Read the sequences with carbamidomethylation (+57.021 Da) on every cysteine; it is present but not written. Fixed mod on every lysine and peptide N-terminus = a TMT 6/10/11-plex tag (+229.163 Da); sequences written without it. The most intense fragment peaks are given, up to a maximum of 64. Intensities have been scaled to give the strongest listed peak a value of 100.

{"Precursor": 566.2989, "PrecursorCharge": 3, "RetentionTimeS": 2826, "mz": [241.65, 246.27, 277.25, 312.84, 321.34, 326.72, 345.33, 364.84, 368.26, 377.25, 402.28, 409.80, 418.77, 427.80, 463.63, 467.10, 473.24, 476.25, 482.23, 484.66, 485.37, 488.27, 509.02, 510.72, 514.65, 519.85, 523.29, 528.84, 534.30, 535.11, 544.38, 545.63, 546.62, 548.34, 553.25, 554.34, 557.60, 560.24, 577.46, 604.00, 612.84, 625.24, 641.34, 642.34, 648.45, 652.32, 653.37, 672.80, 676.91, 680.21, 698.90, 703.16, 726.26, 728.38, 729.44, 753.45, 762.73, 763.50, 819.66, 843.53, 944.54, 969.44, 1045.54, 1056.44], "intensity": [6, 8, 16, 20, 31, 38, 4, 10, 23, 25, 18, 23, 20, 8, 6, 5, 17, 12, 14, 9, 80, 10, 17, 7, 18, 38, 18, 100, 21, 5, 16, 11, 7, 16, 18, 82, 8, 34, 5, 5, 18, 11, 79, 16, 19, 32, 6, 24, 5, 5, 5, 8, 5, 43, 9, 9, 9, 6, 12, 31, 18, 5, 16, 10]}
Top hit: DHAVTTDSPAAGVAR
Conf.: secure
Alternatives: none
Modifications: only the fixed ones
Elemental formula: C68[13C]4H118N21[15N]O25
Theoretical neutral mass: 1695.8743 Da
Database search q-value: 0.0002
Precursor neutral mass: 1695.875 Da
Marked peaks:
  246.27 y2
  402.28 y4
  473.24 y5
  544.38 y6
  641.34 y7
  321.34 y7++
  728.38 y8
  364.84 y8++
  843.53 y9
  944.54 y10
  1045.54 y11
  523.29 y11++
  482.23 b2
  241.65 b2++
  553.25 b3
  277.25 b3++
  652.32 b4
  326.72 b4++
  753.45 b5
  377.25 b5++
  427.80 b6++
  969.44 b7
  485.37 b7++
  1056.44 b8
  528.84 b8++
  577.46 b9++
  612.84 b10++
  648.45 b11++
  726.26 b13++
  476.25 b7-H2O++
  519.85 b8-H2O++
  604.00 b10-H2O++
  560.24 precursor-H2O+++
  642.34 y7 M+1
  653.37 b4 M+1
  729.44 y8 M+1

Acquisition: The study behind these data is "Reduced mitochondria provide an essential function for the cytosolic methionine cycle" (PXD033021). Sample species: Paratrimastix pyriformis. Sample conditions: material: cells; tmt channels: differential centrifugation subcellular fractions (LOPIT). Cleaved with trypsin. Spectra were recorded on Orbitrap Fusion using CID fragmentation. The fragment scans are low resolution (about ±0.5 m/z).